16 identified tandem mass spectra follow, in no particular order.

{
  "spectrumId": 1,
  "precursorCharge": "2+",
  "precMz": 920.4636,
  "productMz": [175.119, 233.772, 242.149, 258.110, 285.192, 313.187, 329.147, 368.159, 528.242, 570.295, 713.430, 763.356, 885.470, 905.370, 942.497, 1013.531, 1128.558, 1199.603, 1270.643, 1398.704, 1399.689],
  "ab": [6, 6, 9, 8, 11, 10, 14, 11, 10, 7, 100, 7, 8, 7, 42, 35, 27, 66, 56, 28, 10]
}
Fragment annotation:
- 175.119: y1
- 713.430: y7
- 885.470: y9
- 942.497: y10
- 1013.531: y11
- 1128.558: y12
- 1199.603: y13
- 1270.643: y14
- 1398.704: y16
- 242.149: b3
- 313.187: b4
- 570.295: b7
- 285.192: a4
- 258.110: internal-GAE
- 329.147: internal-AGAE
Shortlist:
  LAGAEGAAADAGGDPALASVR	0.99

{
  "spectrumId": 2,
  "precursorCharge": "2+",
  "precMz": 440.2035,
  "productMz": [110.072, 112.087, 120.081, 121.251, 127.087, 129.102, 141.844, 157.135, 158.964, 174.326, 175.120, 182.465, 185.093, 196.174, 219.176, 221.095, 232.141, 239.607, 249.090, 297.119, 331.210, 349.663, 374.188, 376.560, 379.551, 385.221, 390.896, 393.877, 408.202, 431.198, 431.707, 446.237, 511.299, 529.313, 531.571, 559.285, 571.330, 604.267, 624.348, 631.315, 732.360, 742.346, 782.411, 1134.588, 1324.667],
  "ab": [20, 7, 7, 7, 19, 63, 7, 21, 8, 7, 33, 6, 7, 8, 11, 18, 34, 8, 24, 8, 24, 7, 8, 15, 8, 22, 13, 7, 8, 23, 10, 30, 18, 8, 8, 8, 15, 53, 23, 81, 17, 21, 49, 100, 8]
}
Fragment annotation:
- 175.120: y1
- 232.141: y2
- 331.210: y3
- 446.237: y4
- 631.315: y6
- 732.360: y7
- 249.090: b2
- 185.093: b2-CH4SO
- 221.095: a2
- 408.202: precursor-CH4SO++
- 431.198: precursor-H2O++
- 112.087: immonium R-NH3
Shortlist:
  M[Oxidation]TGQDVGR	0.99

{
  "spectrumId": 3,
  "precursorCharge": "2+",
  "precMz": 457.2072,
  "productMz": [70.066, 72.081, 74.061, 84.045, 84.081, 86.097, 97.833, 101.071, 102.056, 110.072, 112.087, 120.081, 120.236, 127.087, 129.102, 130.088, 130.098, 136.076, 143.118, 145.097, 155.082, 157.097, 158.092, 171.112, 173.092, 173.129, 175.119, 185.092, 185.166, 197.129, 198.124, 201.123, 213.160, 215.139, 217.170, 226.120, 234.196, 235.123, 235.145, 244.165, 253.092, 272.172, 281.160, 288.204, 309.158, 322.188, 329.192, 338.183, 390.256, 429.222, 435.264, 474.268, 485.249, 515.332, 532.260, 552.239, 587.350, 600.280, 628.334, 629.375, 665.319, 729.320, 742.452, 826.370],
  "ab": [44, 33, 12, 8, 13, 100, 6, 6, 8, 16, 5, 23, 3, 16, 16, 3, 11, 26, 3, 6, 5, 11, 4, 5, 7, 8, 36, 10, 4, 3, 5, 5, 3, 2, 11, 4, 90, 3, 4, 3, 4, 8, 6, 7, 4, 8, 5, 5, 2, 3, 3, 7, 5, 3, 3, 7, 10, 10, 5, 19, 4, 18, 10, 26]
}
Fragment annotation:
- 175.119: y1
- 338.183: y2
- 485.249: y3
- 600.280: y4
- 729.320: y5
- 826.370: y6
- 185.092: b2
- 158.092: y1-NH3
- 157.097: a2
- 70.066: immonium P
- 84.045: immonium E-H2O
- 102.056: immonium E
- 112.087: immonium R-NH3
- 120.081: immonium F
- 136.076: immonium Y
Shortlist:
  SPEDFYR	0.99

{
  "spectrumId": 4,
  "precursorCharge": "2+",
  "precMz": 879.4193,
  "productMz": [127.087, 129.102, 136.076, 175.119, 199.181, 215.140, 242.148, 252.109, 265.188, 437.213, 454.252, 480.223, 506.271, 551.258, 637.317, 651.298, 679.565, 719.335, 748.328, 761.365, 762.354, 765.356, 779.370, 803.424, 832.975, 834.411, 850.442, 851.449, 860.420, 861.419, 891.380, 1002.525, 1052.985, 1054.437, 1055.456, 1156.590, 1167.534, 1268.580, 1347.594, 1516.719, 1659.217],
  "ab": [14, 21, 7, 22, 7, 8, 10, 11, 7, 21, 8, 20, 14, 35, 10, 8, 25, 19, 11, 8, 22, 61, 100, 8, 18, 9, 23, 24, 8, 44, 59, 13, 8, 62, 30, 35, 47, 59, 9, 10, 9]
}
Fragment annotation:
- 175.119: y1
- 719.335: y6
- 891.380: y8
- 1054.437: y9
- 1167.534: y10
- 1268.580: y11
- 1516.719: y13
- 242.148: b3
- 136.076: immonium Y
Shortlist:
  AGITFTLYGDEQGTER	0.90

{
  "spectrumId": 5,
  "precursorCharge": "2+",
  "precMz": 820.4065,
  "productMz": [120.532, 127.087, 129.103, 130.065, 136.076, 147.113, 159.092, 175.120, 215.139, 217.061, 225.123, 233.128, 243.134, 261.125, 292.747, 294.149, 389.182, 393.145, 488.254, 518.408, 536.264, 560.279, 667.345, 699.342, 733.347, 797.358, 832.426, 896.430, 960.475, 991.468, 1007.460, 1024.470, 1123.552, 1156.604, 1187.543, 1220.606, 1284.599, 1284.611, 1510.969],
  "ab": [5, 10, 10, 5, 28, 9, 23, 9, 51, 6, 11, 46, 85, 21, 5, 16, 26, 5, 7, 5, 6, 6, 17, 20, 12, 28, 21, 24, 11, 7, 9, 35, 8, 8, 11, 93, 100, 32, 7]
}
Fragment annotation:
- 147.113: y1
- 294.149: y2
- 797.358: y6
- 896.430: y7
- 1024.470: y8
- 1187.543: y9
- 1284.599: y10
- 699.342: y11++
- 243.134: b2
- 129.103: y1-H2O
- 832.426: y7-CH4SO
- 1007.460: y8-NH3
- 1123.552: y9-CH4SO
- 1220.606: y10-CH4SO
- 667.345: y11-CH4SO++
- 225.123: b2-H2O
- 215.139: a2
- 233.128: internal-PY-CO
- 261.125: internal-PY
- 389.182: internal-PYQ
- 488.254: internal-PYQV
- 136.076: immonium Y
Shortlist:
  ELLPYQVNM[Oxidation]EIM[Oxidation]K	0.99

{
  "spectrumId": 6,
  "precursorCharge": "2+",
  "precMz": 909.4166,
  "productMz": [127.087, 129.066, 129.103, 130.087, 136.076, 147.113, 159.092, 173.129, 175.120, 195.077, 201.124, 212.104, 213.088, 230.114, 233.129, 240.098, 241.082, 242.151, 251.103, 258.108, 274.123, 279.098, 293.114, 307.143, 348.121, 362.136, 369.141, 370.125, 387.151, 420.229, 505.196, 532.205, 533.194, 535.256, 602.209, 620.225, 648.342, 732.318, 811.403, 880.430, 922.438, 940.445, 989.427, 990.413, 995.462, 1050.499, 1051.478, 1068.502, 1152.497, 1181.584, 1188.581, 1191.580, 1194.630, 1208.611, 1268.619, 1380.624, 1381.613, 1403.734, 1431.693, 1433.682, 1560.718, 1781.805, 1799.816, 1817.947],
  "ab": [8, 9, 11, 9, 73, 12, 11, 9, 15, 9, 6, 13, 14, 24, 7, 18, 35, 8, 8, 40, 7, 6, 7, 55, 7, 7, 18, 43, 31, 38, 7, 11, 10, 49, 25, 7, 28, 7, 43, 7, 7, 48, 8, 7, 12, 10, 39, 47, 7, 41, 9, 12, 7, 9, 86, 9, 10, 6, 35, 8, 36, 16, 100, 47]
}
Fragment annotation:
- 147.113: y1
- 307.143: y2
- 420.229: y3
- 535.256: y4
- 648.342: y5
- 811.403: y6
- 940.445: y7
- 1068.502: y8
- 1181.584: y9
- 1268.619: y10
- 1431.693: y11
- 1560.718: y12
- 258.108: b2
- 387.151: b3
- 129.103: y1-H2O
- 130.087: y1-NH3
- 922.438: y7-H2O
- 1050.499: y8-H2O
- 1051.478: y8-NH3
- 240.098: b2-H2O
- 241.082: b2-NH3
- 369.141: b3-H2O
- 370.125: b3-NH3
- 532.205: b4-H2O
- 533.194: b4-NH3
- 620.225: b5-NH3
- 732.318: b6-H2O
- 989.427: b8-H2O
- 990.413: b8-NH3
- 1152.497: b9-H2O
- 230.114: a2
- 173.129: internal-SL-CO
- 201.124: internal-SL
- 242.151: internal-LQ
- 251.103: internal-YS
- 274.123: internal-LC[Carbamidomethyl]
- 293.114: internal-EY
- 136.076: immonium Y
Shortlist:
  QEEYSLQEYLDLC[Carbamidomethyl]K	0.99

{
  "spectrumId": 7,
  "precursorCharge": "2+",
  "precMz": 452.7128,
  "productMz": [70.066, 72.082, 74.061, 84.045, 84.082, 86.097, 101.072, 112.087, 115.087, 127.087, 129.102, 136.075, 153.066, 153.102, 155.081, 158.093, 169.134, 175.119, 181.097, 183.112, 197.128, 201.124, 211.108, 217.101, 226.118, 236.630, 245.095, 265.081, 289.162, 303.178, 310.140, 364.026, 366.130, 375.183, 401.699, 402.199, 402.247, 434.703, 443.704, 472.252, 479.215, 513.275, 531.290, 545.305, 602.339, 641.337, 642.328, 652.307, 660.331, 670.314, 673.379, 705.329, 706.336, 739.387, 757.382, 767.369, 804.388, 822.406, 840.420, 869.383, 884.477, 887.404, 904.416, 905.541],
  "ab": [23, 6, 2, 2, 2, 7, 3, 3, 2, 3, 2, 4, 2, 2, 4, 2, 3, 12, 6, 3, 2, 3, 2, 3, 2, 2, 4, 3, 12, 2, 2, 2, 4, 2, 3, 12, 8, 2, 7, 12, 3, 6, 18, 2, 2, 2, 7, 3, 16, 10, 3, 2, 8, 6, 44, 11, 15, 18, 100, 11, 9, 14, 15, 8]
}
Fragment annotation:
- 175.119: y1
- 289.162: y2
- 402.247: y3
- 531.290: y4
- 660.331: y5
- 757.382: y6
- 245.095: b2
- 158.093: y1-NH3
- 513.275: y4-H2O
- 181.097: b2-CH4SO
- 310.140: b3-CH4SO
- 217.101: a2
- 443.704: precursor-H2O++
- 904.416: precursor
- 70.066: immonium P
- 84.045: immonium E-H2O
- 86.097: immonium L/I
- 112.087: immonium R-NH3
Shortlist:
  M[Oxidation]PEEINR	0.99

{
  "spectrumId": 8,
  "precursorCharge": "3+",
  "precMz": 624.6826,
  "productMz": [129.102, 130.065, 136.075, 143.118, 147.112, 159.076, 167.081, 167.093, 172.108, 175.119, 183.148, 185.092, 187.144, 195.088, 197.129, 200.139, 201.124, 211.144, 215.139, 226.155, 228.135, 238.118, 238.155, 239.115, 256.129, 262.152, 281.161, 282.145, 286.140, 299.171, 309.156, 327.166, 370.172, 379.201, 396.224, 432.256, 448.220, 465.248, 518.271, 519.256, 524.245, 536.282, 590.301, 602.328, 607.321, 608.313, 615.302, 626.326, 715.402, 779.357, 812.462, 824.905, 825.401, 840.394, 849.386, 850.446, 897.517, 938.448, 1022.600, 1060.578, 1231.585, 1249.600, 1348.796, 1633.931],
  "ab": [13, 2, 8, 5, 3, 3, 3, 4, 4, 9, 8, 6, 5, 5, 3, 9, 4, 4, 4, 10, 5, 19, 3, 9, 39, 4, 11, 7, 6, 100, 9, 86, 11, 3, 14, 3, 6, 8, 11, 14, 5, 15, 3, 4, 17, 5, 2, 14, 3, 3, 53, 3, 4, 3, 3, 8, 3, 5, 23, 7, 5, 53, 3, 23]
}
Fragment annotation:
- 175.119: y1
- 602.328: y5
- 715.402: y6
- 812.462: y7
- 1022.600: y9
- 1348.796: y12
- 1633.931: y15
- 239.115: b2
- 524.245: b5
- 850.446: b8
- 1060.578: b10
- 465.248: b9-H2O++
- 286.140: internal-GLD
- 299.171: internal-AQV
Shortlist:
  THGLDTPKPLPLAQVER	0.90

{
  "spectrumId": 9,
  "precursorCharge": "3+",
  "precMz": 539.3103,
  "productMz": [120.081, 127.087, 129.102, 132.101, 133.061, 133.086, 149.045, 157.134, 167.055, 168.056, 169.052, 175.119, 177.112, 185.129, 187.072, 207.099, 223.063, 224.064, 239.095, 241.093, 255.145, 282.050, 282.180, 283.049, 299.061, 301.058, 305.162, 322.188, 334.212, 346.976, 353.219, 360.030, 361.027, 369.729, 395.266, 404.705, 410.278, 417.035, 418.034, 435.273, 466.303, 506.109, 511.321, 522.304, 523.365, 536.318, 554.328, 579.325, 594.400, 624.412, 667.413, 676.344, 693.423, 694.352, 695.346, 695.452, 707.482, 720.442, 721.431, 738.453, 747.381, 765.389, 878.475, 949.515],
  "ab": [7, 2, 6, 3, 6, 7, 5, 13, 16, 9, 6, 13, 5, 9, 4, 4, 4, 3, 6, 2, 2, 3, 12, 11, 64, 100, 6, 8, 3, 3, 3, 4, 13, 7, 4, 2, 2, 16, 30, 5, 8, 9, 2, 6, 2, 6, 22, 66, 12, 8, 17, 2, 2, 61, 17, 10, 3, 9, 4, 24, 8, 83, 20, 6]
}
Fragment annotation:
- 175.119: y1
- 765.389: y6
- 878.475: y7
- 949.515: y8
- 185.129: b2
- 667.413: b7
- 738.453: b8
- 747.381: y6-H2O
- 720.442: b8-H2O
- 721.431: b8-NH3
- 157.134: a2
Shortlist:
  LALGQLAALYLEQGR	0.85

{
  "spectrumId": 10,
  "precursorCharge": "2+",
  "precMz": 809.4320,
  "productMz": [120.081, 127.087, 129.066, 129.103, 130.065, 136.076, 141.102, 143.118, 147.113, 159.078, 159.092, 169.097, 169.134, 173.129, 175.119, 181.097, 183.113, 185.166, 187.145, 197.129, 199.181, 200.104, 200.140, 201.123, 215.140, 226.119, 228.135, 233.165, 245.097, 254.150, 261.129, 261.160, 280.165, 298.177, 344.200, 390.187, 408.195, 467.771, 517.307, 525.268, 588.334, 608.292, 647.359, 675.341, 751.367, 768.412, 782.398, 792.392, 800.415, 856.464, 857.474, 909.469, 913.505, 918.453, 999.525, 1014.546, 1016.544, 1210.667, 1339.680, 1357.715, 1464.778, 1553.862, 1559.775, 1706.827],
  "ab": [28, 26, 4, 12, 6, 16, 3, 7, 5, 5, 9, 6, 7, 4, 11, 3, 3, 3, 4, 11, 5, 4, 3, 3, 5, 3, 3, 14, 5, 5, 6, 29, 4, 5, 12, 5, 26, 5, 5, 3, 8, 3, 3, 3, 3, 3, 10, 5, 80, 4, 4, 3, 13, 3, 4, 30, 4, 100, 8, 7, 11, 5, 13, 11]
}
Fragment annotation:
- 147.113: y1
- 517.307: y4
- 588.334: y5
- 800.415: y7
- 913.505: y8
- 1014.546: y9
- 1210.667: y11
- 1357.715: y12
- 261.160: b2
- 408.195: b3
- 129.103: y1-H2O
- 782.398: y7-H2O
- 1339.680: y12-H2O
- 344.200: b3-CH4SO
- 390.187: b3-H2O
- 233.165: a2
- 169.134: internal-PV-CO
- 173.129: internal-VT-CO
- 183.113: internal-VT-H2O
- 187.145: internal-TI-CO
- 197.129: internal-PV
- 200.104: internal-AQ
- 201.123: internal-VT
- 215.140: internal-TI
- 245.097: internal-M[Oxidation]P
- 261.129: internal-LM[Oxidation]
- 280.165: internal-PVT-H2O
- 298.177: internal-PVT
- 525.268: internal-PDAQL
- 120.081: immonium F
Shortlist:
  FLM[Oxidation]PVTIPDAQLEK	0.99

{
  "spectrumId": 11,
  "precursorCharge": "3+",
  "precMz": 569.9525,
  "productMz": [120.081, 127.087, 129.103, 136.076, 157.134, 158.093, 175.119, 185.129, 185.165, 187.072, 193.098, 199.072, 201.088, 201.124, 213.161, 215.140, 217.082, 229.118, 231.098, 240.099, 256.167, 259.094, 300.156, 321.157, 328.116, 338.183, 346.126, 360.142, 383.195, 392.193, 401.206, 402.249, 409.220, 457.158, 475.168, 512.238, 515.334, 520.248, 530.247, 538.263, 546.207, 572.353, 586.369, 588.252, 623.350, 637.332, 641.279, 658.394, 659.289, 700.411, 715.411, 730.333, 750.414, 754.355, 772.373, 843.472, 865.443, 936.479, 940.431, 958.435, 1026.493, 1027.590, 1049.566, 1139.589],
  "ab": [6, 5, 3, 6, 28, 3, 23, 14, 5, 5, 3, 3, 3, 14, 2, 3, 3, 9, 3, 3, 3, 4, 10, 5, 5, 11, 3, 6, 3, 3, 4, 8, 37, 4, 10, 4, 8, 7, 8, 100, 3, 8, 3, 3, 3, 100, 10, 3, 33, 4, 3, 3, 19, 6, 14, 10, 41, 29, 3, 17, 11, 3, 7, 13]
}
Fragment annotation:
- 175.119: y1
- 338.183: y2
- 409.220: y3
- 538.263: y4
- 637.332: y5
- 750.414: y6
- 865.443: y7
- 936.479: y8
- 1049.566: y9
- 185.129: b2
- 300.156: b3
- 401.206: b4
- 530.247: b5
- 659.289: b6
- 772.373: b7
- 958.435: b9
- 158.093: y1-NH3
- 321.157: y2-NH3
- 392.193: y3-NH3
- 520.248: y4-H2O
- 383.195: b4-H2O
- 512.238: b5-H2O
- 641.279: b6-H2O
- 940.431: b9-H2O
- 157.134: a2
- 185.165: internal-IV-CO
- 187.072: internal-AD
- 199.072: internal-DT-H2O
- 201.088: internal-EA
- 201.124: internal-LD-CO
- 213.161: internal-IV
- 217.082: internal-DT
- 229.118: internal-LD
- 231.098: internal-TE
- 259.094: internal-EE
- 328.116: internal-DTE-H2O
- 346.126: internal-DTE
- 360.142: internal-TEE
- 475.168: internal-DTEE
- 136.076: immonium Y
Shortlist:
  ALDTEEIADIVEAYR	0.99

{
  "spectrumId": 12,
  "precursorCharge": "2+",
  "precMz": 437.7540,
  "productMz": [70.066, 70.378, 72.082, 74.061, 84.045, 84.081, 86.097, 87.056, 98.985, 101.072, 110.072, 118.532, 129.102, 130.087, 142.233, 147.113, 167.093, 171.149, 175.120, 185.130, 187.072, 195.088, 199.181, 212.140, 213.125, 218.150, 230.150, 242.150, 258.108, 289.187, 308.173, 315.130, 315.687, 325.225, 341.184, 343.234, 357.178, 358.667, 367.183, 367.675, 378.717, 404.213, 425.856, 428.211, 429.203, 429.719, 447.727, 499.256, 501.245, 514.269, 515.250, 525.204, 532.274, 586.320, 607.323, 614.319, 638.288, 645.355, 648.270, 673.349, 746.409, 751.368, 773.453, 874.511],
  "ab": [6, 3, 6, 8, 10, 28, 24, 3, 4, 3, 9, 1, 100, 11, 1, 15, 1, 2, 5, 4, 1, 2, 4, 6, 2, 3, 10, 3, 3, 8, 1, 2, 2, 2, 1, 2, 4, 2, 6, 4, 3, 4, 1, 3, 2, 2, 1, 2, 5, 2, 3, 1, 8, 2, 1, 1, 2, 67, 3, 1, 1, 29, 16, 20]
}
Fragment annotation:
- 147.113: y1
- 218.150: y2
- 289.187: y3
- 404.213: y4
- 532.274: y5
- 645.355: y6
- 773.453: y7
- 230.150: b2
- 343.234: b3
- 586.320: b5
- 129.102: y1-H2O
- 130.087: y1-NH3
- 515.250: y5-NH3
- 378.717: y7-NH3++
- 212.140: b2-H2O
- 213.125: b2-NH3
- 325.225: b3-H2O
- 74.061: a1
- 258.108: internal-DAA
- 315.130: internal-QDA
- 357.178: internal-LQD
- 428.211: internal-LQDA
- 84.045: immonium Q-NH3
- 84.081: immonium K-NH3
- 86.097: immonium L/I
- 101.072: immonium Q
Shortlist:
  TKLQDAAK	0.99

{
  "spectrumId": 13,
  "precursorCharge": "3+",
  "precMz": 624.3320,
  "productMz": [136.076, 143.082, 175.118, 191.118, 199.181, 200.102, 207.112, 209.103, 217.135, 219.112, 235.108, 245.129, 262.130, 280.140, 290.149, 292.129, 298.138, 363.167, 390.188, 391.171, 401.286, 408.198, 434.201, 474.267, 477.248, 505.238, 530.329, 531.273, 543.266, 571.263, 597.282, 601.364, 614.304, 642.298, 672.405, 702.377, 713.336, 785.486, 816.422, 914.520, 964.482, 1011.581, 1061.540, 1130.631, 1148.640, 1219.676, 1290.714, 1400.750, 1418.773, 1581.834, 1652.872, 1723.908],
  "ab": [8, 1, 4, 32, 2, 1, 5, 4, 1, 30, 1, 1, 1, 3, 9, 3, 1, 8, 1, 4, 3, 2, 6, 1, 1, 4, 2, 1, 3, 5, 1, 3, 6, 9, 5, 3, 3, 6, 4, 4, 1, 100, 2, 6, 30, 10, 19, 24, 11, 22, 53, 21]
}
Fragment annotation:
- 175.118: y1
- 401.286: y3
- 530.329: y4
- 601.364: y5
- 672.405: y6
- 785.486: y7
- 914.520: y8
- 1011.581: y9
- 1148.640: y10
- 1219.676: y11
- 1290.714: y12
- 1418.773: y13
- 1581.834: y14
- 1652.872: y15
- 1723.908: y16
- 219.112: b2
- 290.149: b3
- 1130.631: y10-H2O
- 1400.750: y13-H2O
- 191.118: a2
- 143.082: internal-AA
- 200.102: internal-QA
- 207.112: internal-AY-CO
- 209.103: internal-AH
- 235.108: internal-AY
- 280.140: internal-AAH
- 292.129: internal-YQ
- 363.167: internal-AYQ
- 408.198: internal-QAAH
- 434.201: internal-AAYQ
- 477.248: internal-HPEL
- 136.076: immonium Y
Shortlist:
  FAAYQAAHPELAAELLR	0.99

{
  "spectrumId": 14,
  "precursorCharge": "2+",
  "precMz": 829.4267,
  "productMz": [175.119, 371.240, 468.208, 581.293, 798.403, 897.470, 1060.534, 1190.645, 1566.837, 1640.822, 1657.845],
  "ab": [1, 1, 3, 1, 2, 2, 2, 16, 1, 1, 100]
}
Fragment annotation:
- 175.119: y1
- 371.240: y3
- 1190.645: y9
- 468.208: b4
- 581.293: b5
- 798.403: y6-NH3
- 897.470: y7-NH3
- 1060.534: y8-NH3
- 1657.845: precursor
Shortlist:
  [Gln->pyro-Glu]-QQLDLYVC[Carbamidomethyl]QRPVR	0.90

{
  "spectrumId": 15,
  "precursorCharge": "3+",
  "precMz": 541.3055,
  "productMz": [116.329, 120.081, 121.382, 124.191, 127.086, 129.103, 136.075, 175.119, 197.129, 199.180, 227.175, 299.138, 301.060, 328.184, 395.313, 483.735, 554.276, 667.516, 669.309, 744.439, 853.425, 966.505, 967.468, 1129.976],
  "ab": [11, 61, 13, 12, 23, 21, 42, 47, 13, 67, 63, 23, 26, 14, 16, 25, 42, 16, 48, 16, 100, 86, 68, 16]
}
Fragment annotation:
- 175.119: y1
- 554.276: y5
- 669.309: y6
- 853.425: y8
- 966.505: y9
- 227.175: b2
- 199.180: a2
Shortlist:
  LLGASTIIAIDGNAHR	0.90

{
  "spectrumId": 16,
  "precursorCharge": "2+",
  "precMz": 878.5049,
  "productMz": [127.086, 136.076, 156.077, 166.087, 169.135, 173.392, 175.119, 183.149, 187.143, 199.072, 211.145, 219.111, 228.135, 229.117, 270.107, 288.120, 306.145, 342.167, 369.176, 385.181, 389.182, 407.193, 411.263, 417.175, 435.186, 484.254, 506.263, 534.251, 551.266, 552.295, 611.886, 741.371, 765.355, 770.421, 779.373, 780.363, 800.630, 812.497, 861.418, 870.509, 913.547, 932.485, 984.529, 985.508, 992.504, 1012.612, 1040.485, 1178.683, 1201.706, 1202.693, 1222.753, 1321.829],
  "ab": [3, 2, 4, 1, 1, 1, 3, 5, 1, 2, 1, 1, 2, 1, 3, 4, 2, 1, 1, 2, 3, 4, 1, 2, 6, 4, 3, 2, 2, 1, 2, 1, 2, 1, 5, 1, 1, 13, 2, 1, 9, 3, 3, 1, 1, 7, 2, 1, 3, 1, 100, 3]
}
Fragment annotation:
- 175.119: y1
- 812.497: y7
- 913.547: y8
- 1012.612: y9
- 1222.753: y11
- 611.886: y11++
- 1321.829: y12
- 288.120: b3
- 435.186: b4
- 534.251: b5
- 199.072: b2-H2O
- 270.107: b3-H2O
- 417.175: b4-H2O
- 407.193: a4
- 506.263: a5
- 183.149: internal-PI-CO
- 211.145: internal-PI
- 219.111: internal-AF
- 228.135: internal-VQ
- 306.145: internal-SAF
- 411.263: internal-PIVT
Shortlist:
  ESAFVPIVTPSLVQLR	0.90

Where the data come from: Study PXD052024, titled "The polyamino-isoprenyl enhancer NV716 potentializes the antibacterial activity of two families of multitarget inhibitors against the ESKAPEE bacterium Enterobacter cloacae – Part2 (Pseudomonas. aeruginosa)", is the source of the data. The origin of the sample is Pseudomonas aeruginosa BWHPSA046. Protein digestion was performed with trypsin. Spectra were acquired on Q Exactive Plus. Fragment m/z values are singly charged equivalents where a charge could be assigned, and as recorded otherwise.